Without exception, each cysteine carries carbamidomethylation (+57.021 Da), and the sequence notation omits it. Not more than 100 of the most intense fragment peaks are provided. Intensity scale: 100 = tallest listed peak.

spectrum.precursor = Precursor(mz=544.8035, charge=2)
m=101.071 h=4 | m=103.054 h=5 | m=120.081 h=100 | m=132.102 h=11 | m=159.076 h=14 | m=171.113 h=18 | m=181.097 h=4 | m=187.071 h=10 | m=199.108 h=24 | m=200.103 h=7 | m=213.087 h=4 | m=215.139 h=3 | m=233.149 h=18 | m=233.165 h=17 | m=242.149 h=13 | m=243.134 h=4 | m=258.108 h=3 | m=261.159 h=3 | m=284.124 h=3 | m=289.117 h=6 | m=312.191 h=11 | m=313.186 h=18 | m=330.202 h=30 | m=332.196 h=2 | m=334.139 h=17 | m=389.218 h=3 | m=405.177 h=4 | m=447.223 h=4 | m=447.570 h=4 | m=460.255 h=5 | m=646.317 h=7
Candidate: DAFLQAIPTL, 0.99
Mods: none | Chemical formula: C51H81N11O15 | Monoisotopic mass: 1087.5914 Da | Mass error: +1.0 ppm | Share of listed intensity explained: 91% | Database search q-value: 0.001 | Species: Synechococcus elongatus | Observed mass: 1087.592 Da | Termini: one end was not made by the enzyme
Annotation: 132.10 y1 | 233.15 y2 | 330.20 y3 | 187.07 b2 | 334.14 b3 | 447.22 b4 | 646.32 b6 | 215.14 y2-H2O | 312.19 y3-H2O | 159.08 a2 | 171.11 int(PT-CO) | 181.10 int(PT-H2O) | 199.11 int(PT) | 200.10 int(QA) | 233.17 int(FL-CO) | 242.15 int(LQ) | 261.16 int(FL) | 313.19 int(LQA) | 332.20 int(AFL) | 389.22 int(FLQ) | 460.26 int(AFLQ) | 101.07 Imm-Q | 120.08 Imm-F

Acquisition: Biological source: Synechococcus elongatus PCC 7942 = FACHB-805. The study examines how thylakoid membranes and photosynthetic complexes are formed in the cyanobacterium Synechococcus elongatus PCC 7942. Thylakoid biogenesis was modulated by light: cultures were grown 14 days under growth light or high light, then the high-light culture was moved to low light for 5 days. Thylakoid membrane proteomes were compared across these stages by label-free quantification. Sample details: strain: PCC 7942; material: isolated thylakoid membranes; genotype: wild type; medium: BG11; treatment: growth light (40 µmol photons m-2 s-1); time: 14 days. The proteins had been digested by trypsin. The mass spectrometer was Q Exactive.